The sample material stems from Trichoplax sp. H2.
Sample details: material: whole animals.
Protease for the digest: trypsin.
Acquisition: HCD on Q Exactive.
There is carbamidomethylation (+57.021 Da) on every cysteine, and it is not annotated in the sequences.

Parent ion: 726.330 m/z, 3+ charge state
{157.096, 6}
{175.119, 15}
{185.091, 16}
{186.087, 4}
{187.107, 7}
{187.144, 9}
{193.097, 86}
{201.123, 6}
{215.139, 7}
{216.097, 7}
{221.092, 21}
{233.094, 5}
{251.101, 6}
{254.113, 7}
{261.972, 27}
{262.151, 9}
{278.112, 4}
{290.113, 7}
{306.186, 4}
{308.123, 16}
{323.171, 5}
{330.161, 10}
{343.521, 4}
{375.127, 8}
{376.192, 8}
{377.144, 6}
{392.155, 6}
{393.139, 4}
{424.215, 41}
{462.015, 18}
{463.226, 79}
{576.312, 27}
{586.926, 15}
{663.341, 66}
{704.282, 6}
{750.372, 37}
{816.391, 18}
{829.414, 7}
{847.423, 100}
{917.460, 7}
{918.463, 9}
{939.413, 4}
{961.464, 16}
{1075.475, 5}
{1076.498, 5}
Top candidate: GYSSSQTLDYNNPSSISNSR
Chance of being right: 99%
Alternative assignments: none close
Modifications: none
Elemental formula: C89H137N27O37
Calculated mass: 2175.9669 Da
Share of listed intensity explained: 80%
Cleavages seen: 12 of 19
Protein: Lipase domain-containing protein (TRIADDRAFT_57870, B3S1S7)
Observed mass: 2175.968 Da
Residues the ladder does not order: G1-Y2, S4-D9, Y10-N11
Annotation:
- 157.096: internal PS-28
- 175.119: y1
- 185.091: internal PS
- 187.144: internal TL-28
- 193.097: a2
- 201.123: internal SI
- 215.139: internal TL
- 216.097: internal SQ
- 221.092: b2
- 251.101: internal YS
- 262.151: y2
- 278.112: internal YN
- 290.113: b3-18
- 308.123: b3
- 323.171: y6-18^2
- 376.192: y3
- 377.144: b4-18
- 392.155: internal YNN
- 393.139: internal DYN
- 424.215: y8^2
- 463.226: y4
- 576.312: y5
- 663.341: y6
- 750.372: y7
- 829.414: y8-18
- 847.423: y8
- 939.413: b9
- 961.464: y9